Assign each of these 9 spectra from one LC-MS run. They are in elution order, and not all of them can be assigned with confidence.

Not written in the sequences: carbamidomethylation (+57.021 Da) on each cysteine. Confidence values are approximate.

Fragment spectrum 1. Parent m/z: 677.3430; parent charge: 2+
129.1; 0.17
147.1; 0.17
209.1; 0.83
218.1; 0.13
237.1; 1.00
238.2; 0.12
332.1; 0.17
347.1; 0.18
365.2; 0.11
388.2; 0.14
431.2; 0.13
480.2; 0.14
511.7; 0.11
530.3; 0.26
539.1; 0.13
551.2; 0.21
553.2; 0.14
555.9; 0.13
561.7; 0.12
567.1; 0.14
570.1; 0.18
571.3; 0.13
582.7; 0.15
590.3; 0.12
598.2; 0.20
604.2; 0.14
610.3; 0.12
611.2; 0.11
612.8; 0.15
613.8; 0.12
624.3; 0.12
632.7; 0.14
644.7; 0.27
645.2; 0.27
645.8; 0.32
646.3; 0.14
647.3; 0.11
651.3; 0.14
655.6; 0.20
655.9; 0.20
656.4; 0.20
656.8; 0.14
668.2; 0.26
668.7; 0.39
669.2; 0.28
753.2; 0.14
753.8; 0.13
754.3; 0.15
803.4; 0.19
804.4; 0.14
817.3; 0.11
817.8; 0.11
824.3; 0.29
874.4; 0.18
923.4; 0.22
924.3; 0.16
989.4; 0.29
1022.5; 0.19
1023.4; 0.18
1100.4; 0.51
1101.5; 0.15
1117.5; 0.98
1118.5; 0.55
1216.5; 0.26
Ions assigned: 147.1 [y(1) +K], 218.1 [y(2) +A], 332.1 [y(3) +N], 431.2 [y(4) +V], 530.3 [y(5) +V], 645.2 [y(6) +D], 803.4 [y(8) +GT], 874.4 [y(9) +A], 989.4 [y(10) +D], 1117.5 [y(11) +Q], 1216.5 [y(12) +V], 237.1 [b(2) +HV], 365.2 [b(3) +Q], 480.2 [b(4) +D], 551.2 [b(5) +A], 824.3 [b(8) +GTD], 923.4 [b(9) +V], 1022.5 [b(10) +V], 129.1 [y(1)-H2O], 347.1 [b(3)-H2O], 590.3 [b(6)-H2O], 209.1 [a(2)], 668.7 [parent-H2O^2], 924.3 [b(9) 13C], 1118.5 [y(11) 13C]
Top candidate: HVQDAGTDVVNAK, probability 0.99

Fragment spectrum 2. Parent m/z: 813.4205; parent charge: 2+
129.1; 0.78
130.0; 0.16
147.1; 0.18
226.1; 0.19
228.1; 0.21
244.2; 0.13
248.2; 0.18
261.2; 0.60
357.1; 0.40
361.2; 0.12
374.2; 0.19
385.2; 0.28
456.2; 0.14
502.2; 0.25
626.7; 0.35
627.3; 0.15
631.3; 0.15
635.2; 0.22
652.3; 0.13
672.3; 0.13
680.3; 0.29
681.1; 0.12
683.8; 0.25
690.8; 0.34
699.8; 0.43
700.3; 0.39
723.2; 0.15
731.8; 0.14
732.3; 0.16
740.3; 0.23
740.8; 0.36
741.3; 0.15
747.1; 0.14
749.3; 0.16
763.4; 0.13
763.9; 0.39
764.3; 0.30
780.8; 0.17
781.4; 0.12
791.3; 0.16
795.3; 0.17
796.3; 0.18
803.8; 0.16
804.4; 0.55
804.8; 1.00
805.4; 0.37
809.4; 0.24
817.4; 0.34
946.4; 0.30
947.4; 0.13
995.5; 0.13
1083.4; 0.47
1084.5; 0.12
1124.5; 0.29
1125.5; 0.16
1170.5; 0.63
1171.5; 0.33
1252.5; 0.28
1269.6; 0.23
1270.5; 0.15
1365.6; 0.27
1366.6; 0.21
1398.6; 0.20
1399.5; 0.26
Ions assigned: 147.1 [y(1) +K], 261.2 [y(2) +N], 374.2 [y(3) +L], 502.2 [y(4) +Q], 631.3 [y(5) +E], 817.4 [y(6) +W], 946.4 [y(7) +E], 1083.4 [y(8) +H], 1170.5 [y(9) +S], 1269.6 [y(10) +V], 635.2 [y(10)^2], 1398.6 [y(11) +E], 699.8 [y(11)^2], 763.9 [y(12)^2 +K], 228.1 [b(2) +VK], 357.1 [b(3) +E], 456.2 [b(4) +V], 680.3 [b(6) +SH], 809.4 [b(7) +E], 995.5 [b(8) +W], 1124.5 [b(9) +E], 1252.5 [b(10) +Q], 626.7 [b(10)^2], 1365.6 [b(11) +L], 740.8 [b(12)^2 +N], 129.1 [y(1)-H2O], 244.2 [y(2)-NH3], 791.3 [b(7)-H2O], 652.3 [a(6)], 781.4 [a(7)], 804.8 [parent-H2O^2], 947.4 [y(7) 13C], 1084.5 [y(8) 13C], 1125.5 [b(9) 13C], 1171.5 [y(9) 13C], 1270.5 [y(10) 13C], 1366.6 [b(11) 13C]
Top candidate: VKEVSHEWEQLNK, probability 0.99

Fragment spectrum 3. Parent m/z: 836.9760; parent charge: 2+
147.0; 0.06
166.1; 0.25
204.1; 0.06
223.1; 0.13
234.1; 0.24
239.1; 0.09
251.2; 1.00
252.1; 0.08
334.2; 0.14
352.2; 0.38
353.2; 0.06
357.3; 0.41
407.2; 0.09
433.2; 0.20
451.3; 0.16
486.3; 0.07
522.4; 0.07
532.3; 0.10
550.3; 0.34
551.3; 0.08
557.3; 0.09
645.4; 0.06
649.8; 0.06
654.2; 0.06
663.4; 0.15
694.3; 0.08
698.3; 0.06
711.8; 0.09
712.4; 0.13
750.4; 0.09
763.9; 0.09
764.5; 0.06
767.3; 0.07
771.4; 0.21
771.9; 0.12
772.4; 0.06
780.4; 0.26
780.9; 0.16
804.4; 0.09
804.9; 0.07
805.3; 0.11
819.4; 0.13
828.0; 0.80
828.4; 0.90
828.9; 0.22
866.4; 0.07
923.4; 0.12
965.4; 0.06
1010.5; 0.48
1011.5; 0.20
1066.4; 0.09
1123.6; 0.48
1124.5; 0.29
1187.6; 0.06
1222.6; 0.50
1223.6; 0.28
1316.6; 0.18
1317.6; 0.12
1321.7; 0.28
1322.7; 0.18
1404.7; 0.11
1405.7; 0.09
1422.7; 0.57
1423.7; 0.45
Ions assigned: 147.0 [y(1) +K], 357.3 [y(3) +PL], 486.3 [y(4) +E], 557.3 [y(5) +A], 694.3 [y(6) +H], 923.4 [y(8) +TQ], 1010.5 [y(9) +S], 1123.6 [y(10) +I], 1222.6 [y(11) +V], 1321.7 [y(12) +V], 1422.7 [y(13) +T], 712.4 [y(13)^2], 780.4 [y(14)^2 +H], 251.2 [b(2) +IH], 352.2 [b(3) +T], 451.3 [b(4) +V], 550.3 [b(5) +V], 663.4 [b(6) +I], 750.4 [b(7) +S], 1187.6 [b(11)], 1316.6 [b(12) +E], 763.9 [b(14)^2 +PL], 804.4 [y(7)-H2O], 805.3 [y(7)-NH3], 1404.7 [y(13)-H2O], 771.4 [y(14)-H2O^2], 234.1 [b(2)-NH3], 334.2 [b(3)-H2O], 433.2 [b(4)-H2O], 532.3 [b(5)-H2O], 645.4 [b(6)-H2O], 649.8 [b(12)-H2O^2], 698.3 [b(13)-H2O^2], 223.1 [a(2)], 522.4 [a(5)], 828.4 [parent-H2O^2], 353.2 [b(3) 13C], 551.3 [b(5) 13C], 1011.5 [y(9) 13C], 1124.5 [y(10) 13C], 1223.6 [y(11) 13C], 1317.6 [b(12) 13C], 1322.7 [y(12) 13C], 1423.7 [y(13) 13C]
Top candidate: IHTVVISTQHAEPLK, probability 0.99

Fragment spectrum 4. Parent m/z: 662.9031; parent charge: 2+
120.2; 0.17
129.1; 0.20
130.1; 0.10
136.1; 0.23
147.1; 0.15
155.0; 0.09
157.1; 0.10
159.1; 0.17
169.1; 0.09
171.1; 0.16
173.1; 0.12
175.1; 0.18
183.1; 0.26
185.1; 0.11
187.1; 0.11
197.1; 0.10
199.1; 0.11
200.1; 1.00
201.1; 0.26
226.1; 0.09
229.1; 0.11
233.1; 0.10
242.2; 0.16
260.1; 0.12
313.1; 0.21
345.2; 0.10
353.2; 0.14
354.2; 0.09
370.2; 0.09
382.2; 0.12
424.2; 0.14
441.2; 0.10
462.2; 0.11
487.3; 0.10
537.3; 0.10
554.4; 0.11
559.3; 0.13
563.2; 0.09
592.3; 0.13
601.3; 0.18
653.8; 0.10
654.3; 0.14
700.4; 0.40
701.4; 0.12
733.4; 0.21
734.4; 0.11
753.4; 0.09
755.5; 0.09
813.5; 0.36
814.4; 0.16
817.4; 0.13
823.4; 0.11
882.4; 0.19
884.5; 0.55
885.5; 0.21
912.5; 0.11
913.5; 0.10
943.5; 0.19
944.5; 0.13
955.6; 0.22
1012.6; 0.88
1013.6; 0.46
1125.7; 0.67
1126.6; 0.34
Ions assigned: 147.1 [y(1) +K], 260.1 [y(2) +I], 487.3 [y(4) +QV], 601.3 [y(5) +N], 700.4 [y(6) +V], 813.5 [y(7) +L], 884.5 [y(8) +A], 955.6 [y(9) +A], 1012.6 [y(10) +G], 1125.7 [y(11) +L], 200.1 [b(2) +AQ], 313.1 [b(3) +L], 370.2 [b(4) +G], 441.2 [b(5) +A], 129.1 [y(1)-H2O], 242.2 [y(2)-H2O], 183.1 [b(2)-NH3], 353.2 [b(4)-NH3], 424.2 [b(5)-NH3], 653.8 [parent-H2O^2], 701.4 [y(6) 13C], 814.4 [y(7) 13C], 885.5 [y(8) 13C], 1013.6 [y(10) 13C], 1126.6 [y(11) 13C]
Top candidate: AQLGAALVNQVIK, probability 0.99

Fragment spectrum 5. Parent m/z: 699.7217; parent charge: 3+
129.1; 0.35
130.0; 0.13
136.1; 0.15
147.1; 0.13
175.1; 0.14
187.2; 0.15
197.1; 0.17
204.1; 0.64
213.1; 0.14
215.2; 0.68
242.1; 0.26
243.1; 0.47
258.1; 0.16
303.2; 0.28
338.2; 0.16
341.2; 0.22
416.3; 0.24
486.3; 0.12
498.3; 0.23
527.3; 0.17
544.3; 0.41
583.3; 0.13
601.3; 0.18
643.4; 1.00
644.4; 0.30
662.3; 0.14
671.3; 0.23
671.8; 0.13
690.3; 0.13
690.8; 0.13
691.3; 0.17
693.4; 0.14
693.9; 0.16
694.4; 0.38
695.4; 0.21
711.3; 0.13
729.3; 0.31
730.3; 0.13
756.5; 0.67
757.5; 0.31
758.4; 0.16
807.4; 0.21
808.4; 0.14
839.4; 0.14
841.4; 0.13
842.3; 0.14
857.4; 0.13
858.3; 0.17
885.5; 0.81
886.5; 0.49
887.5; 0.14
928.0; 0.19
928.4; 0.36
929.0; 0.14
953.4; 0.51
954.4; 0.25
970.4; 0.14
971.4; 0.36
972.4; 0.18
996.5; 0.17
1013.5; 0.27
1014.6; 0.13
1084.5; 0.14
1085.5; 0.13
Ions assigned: 147.1 [y(1) +K], 204.1 [y(2) +G], 303.2 [y(3) +V], 416.3 [y(4) +L], 544.3 [y(5) +Q], 643.4 [y(6) +V], 756.5 [y(7) +I], 885.5 [y(8) +E], 1013.5 [y(9) +Q], 807.4 [y(14)^2], 928.4 [y(16)^2 +LQ], 243.1 [b(2) +EI], 971.4 [b(8)], 486.3 [b(8)^2], 1084.5 [b(9) +L], 671.3 [b(11)^2 +QE], 841.4 [b(14)^2 +IVQ], 129.1 [y(1)-H2O], 527.3 [y(5)-NH3], 996.5 [y(9)-NH3], 338.2 [b(3)-H2O], 839.4 [b(7)-NH3], 953.4 [b(8)-H2O], 215.2 [a(2)], 693.9 [parent-H2O^3], 644.4 [y(6) 13C], 757.5 [y(7) 13C], 886.5 [y(8) 13C], 972.4 [b(8) 13C], 1014.6 [y(9) 13C]
Top candidate: EILQKEDDLQEIVQLVGK, probability 0.99

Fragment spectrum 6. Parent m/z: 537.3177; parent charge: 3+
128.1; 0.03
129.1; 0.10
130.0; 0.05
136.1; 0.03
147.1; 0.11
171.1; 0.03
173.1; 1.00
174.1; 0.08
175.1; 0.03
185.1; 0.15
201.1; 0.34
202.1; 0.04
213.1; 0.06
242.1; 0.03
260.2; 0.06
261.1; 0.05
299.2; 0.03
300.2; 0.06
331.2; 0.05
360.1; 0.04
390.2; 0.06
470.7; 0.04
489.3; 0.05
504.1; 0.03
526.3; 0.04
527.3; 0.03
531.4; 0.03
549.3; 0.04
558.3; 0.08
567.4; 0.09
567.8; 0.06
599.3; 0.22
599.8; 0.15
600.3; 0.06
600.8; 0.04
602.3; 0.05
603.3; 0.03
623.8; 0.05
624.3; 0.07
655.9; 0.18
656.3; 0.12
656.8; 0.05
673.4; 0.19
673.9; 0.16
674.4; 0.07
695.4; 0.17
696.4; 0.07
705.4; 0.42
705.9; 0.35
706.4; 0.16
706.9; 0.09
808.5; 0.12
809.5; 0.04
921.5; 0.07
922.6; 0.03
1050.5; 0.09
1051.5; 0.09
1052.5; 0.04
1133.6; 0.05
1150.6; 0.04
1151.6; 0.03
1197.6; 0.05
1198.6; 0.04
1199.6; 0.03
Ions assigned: 147.1 [y(1) +K], 260.2 [y(2) +L], 331.2 [y(3) +A], 558.3 [y(5) +NI], 695.4 [y(6) +H], 808.5 [y(7) +I], 921.5 [y(8) +L], 1050.5 [y(9) +E], 1197.6 [y(10) +M[Oxidation]], 599.3 [y(10)^2], 655.9 [y(11)^2 +I], 705.4 [y(12)^2 +V], 201.1 [b(2) +TV], 300.2 [b(3) +V], 129.1 [y(1)-H2O], 242.1 [y(2)-H2O], 173.1 [a(2)], 809.5 [y(7) 13C], 922.6 [y(8) 13C], 1198.6 [y(10) 13C]
Top candidate: TVVIM[Oxidation]ELIHNIALK, probability 0.99

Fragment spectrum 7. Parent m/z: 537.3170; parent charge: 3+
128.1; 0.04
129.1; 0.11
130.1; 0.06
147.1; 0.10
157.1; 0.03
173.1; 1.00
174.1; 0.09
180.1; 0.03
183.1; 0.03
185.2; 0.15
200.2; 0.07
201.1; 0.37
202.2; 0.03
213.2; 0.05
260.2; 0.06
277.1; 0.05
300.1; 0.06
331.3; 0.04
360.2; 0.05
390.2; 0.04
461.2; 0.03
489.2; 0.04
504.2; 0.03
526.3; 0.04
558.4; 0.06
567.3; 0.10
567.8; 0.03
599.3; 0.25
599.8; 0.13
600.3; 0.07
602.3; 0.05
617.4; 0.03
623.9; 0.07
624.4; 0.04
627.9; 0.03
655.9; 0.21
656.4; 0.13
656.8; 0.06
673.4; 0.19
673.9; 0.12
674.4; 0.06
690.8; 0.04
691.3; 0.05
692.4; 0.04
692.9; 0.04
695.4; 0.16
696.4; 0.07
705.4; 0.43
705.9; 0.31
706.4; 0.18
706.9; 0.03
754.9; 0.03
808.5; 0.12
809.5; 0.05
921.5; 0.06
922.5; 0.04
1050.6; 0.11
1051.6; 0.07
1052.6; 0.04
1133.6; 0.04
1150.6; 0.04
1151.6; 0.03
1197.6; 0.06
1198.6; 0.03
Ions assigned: 147.1 [y(1) +K], 260.2 [y(2) +L], 331.3 [y(3) +A], 558.4 [y(5) +NI], 695.4 [y(6) +H], 808.5 [y(7) +I], 921.5 [y(8) +L], 461.2 [y(8)^2], 1050.6 [y(9) +E], 1197.6 [y(10) +M[Oxidation]], 599.3 [y(10)^2], 655.9 [y(11)^2 +I], 705.4 [y(12)^2 +V], 754.9 [y(13)^2 +V], 201.1 [b(2) +TV], 300.1 [b(3) +V], 129.1 [y(1)-H2O], 183.1 [b(2)-H2O], 173.1 [a(2)], 809.5 [y(7) 13C], 922.5 [y(8) 13C], 1051.6 [y(9) 13C], 1198.6 [y(10) 13C]
Top candidate: TVVIM[Oxidation]ELIHNIALK, probability 0.99

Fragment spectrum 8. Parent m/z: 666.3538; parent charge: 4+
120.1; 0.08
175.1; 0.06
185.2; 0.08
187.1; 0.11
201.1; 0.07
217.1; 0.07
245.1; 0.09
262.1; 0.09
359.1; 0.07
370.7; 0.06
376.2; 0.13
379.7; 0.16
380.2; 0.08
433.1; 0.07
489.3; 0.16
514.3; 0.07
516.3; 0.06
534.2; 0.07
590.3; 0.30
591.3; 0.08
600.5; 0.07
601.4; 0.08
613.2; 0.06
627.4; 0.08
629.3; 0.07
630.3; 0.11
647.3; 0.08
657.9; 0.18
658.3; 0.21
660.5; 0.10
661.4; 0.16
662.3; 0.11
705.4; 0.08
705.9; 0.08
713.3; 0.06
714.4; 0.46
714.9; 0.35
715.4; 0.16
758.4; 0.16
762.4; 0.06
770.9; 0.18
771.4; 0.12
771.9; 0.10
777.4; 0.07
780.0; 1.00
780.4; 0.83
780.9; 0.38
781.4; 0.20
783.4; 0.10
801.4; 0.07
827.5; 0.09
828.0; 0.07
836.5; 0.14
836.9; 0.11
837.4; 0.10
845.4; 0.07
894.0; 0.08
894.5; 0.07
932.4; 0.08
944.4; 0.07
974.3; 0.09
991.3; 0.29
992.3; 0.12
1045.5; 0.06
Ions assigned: -
Top candidate: no reliable match

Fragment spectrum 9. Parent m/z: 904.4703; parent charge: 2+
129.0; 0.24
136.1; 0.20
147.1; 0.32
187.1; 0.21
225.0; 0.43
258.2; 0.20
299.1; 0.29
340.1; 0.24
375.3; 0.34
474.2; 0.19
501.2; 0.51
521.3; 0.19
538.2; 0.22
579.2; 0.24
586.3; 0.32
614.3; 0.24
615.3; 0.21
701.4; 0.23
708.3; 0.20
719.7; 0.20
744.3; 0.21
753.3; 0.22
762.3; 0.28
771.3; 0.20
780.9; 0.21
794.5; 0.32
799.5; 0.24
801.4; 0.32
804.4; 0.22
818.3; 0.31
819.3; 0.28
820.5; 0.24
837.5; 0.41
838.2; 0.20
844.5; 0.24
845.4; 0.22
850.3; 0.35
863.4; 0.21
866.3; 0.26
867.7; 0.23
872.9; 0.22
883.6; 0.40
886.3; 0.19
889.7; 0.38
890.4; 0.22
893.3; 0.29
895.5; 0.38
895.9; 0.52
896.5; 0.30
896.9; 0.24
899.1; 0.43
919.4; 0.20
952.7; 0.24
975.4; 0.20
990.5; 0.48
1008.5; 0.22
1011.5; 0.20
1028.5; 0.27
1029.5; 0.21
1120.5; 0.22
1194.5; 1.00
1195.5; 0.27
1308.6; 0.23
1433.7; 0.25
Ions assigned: 147.1 [y(1) +K], 375.3 [y(3) +VE], 538.2 [y(4) +Y], 893.3 [y(7) +IEL], 990.5 [y(8) +P], 1194.5 [y(10) +GF], 225.0 [b(2) +HS], 501.2 [b(4) +EF], 614.3 [b(5) +I], 818.3 [b(7) +GF], 1028.5 [b(9) +PI], 579.2 [b(10)^2 +E], 1433.7 [b(12) +LY], 129.0 [y(1)-H2O], 521.3 [y(4)-NH3], 762.3 [y(6)-H2O], 586.3 [a(5)], 895.9 [parent-H2O^2], 136.1 [imm(Y)], 1029.5 [b(9) 13C], 1195.5 [y(10) 13C]
Top candidate: HSEFIGFPIELYVEK, probability 0.99

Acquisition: The digesting enzyme was trypsin. Which instrument and fragmentation? Orbitrap Fusion and HCD. Fragment m/z values are accurate only to about 0.5.